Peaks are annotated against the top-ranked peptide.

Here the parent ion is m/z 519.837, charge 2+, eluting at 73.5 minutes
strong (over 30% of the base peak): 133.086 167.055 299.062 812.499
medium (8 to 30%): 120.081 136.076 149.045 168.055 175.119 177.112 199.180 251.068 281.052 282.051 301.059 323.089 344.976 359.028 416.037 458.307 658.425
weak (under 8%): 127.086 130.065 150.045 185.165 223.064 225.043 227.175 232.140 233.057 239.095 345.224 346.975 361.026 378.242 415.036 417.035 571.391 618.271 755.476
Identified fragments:
- 175.119: y(1)+ +R
- 232.140: y(2)+ +G
- 345.224: y(3)+ +L
- 458.307: y(4)+ +L
- 571.391: y(5)+ +I
- 658.425: y(6)+ +S
- 755.476: y(7)+ +P
- 378.242: y(7)++
- 812.499: y(8)+ +G
- 227.175: b(2)+ +LL
- 199.180: a(2)+
Putative IDs:
* LLGPSILLGR - confident
PTMs: none
Monoisotopic mass: 1037.6597 Da
Backbone bonds with an ion: 8 of 9
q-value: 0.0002
Protein: TOG domain-containing protein (PTSG_07596, F2UH81)
Residues: 637-646
Order taken from the database: none

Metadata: Protease used: trypsin.